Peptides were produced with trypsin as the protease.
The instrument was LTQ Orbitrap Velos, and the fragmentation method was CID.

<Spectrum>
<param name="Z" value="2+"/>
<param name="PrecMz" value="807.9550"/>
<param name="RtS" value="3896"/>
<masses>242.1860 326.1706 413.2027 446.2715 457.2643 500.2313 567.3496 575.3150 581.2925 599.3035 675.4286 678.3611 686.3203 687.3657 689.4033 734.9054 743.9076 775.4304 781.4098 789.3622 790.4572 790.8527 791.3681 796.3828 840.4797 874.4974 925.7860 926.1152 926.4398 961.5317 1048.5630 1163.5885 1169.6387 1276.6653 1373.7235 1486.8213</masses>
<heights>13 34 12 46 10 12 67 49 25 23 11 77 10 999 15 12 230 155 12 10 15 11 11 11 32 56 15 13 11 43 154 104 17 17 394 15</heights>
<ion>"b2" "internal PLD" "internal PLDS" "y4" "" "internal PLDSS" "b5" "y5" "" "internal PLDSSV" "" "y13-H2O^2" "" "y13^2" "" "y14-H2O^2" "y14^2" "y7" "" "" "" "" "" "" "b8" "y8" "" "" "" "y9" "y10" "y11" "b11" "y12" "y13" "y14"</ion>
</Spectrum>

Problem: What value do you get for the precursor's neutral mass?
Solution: 1613.895 Da, found by subtracting 1.00728 from the m/z and multiplying the difference by 2.

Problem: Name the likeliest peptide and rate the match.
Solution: KIPLDSSVSLETVAR
Certainty: confident

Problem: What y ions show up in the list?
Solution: y4, y5, y7, y8, y9, y10, y11, y12, y13 and y14.